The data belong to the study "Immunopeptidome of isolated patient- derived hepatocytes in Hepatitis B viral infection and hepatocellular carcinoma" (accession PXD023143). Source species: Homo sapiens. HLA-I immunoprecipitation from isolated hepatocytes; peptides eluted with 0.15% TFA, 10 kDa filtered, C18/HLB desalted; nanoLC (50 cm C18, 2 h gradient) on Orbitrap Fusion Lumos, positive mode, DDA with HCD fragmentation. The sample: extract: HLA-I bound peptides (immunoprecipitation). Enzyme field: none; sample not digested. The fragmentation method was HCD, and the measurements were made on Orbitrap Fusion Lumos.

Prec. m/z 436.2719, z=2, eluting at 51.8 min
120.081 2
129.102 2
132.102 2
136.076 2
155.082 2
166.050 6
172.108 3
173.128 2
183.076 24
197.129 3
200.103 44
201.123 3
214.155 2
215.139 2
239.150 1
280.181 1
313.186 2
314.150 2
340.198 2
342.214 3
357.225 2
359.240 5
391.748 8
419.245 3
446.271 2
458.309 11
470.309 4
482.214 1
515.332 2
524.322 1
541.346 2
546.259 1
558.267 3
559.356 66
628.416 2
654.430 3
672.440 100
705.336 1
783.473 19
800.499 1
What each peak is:
132.10 → y1
172.11 → a2
173.13 → internal TV-CO
183.08 → b2-NH3
197.13 → internal IT-H2O
200.10 → b2
201.12 → internal TV
215.14 → internal IT
280.18 → y5^2
313.19 → b3
342.21 → y3-NH3
357.23 → internal TVR
359.24 → y3
391.75 → y7-H2O^2
458.31 → y4
470.31 → internal ITVR
541.35 → y5-H2O
559.36 → y5
654.43 → y6-H2O
672.44 → y6
783.47 → y7-NH3
800.50 → y7
Top candidate: AQITVRAL (confidence 99%)
Modifications: none; Elemental formula: C38H70N12O11; Calculated mass: 870.5287 Da; Precursor mass error: +0.6 ppm; Matched intensity: 89%; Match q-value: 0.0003; Protein match: OTU domain-containing protein 1 (OTUD1, Q5VV17); Taxon: Homo sapiens; Neutral mass: 870.529 Da